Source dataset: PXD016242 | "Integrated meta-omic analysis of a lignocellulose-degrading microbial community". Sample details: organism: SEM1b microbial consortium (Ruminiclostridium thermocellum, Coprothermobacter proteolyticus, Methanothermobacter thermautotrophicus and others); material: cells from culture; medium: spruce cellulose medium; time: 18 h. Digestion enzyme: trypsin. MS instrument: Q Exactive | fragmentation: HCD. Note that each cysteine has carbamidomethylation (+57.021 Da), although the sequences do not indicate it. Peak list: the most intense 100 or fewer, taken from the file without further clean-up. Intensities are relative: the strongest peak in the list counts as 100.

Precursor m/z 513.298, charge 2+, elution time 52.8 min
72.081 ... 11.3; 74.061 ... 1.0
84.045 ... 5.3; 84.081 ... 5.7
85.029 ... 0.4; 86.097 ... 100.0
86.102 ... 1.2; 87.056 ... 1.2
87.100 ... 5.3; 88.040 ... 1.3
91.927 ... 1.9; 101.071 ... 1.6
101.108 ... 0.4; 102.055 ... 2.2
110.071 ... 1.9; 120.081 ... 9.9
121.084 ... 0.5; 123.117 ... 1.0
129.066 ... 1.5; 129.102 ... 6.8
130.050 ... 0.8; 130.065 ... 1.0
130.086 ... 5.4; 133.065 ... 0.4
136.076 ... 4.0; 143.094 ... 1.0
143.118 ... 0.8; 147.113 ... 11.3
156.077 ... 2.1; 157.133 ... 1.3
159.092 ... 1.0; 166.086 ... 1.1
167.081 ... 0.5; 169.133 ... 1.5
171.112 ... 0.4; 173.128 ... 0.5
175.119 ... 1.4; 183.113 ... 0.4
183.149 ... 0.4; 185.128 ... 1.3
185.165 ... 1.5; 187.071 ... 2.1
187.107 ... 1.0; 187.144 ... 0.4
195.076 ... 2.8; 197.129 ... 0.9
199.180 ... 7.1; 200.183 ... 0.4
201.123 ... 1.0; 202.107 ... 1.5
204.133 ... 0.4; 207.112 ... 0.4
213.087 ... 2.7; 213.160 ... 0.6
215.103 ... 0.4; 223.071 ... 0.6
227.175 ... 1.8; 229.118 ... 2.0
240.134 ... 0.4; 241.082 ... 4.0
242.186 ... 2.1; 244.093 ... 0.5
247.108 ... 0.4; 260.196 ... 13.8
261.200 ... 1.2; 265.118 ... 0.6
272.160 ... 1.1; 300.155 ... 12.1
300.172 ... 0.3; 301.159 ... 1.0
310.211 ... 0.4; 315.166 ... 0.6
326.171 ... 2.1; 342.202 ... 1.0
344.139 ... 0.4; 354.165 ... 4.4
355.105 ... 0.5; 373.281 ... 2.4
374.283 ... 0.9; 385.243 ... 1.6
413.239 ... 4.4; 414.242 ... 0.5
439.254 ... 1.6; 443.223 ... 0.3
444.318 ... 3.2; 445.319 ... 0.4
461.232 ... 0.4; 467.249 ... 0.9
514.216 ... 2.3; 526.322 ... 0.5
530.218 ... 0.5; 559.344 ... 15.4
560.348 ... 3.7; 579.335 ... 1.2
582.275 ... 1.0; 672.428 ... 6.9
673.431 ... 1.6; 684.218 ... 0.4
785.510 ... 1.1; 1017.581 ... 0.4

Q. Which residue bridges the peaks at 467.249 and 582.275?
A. The match is aspartate (D): gap 115.026, residue mass 115.027.

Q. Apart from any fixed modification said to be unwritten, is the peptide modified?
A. Affirmative: cyclisation to pyroglutamate on the N-terminus.

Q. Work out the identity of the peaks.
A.
147.113 → y(1)
260.196 → y(2)
373.281 → y(3)
444.318 → y(4)
559.344 → y(5)
672.428 → y(6)
785.510 → y(7)
241.082 → b(2)
354.165 → b(3)
467.249 → b(4)
582.275 → b(5)
129.102 → y(1)-18
130.086 → y(1)-17
242.186 → y(2)-18
223.071 → b(2)-18
84.045 → a(1)
213.087 → a(2)
326.171 → a(3)
439.254 → a(4)
157.133 → int AI-28
185.128 → int AI
187.071 → int DA
199.180 → int LI-28
201.123 → int ID-28
227.175 → int LI
229.118 → int ID
300.155 → int IDA
342.202 → int LID
413.239 → int LIDA
84.081 → immonium K-17
86.097 → immonium L/I
88.040 → immonium D
101.071 → immonium Q
101.108 → immonium K
102.055 → immonium E
87.100 → immonium L/I 13C
200.183 → int LI-28 13C
261.200 → y(2) 13C
301.159 → int IDA 13C
374.283 → y(3) 13C
414.242 → int LIDA 13C
445.319 → y(4) 13C
560.348 → y(5) 13C
673.431 → y(6) 13C

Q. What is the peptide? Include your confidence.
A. (pyro)-QELIDAILK - 99%

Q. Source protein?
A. Transcription termination factor Rho (rho, B5Y8S3, Coprothermobacter proteolyticus), residues 36 to 44.

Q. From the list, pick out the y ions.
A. y1, y2, y3, y4, y5, y6 and y7.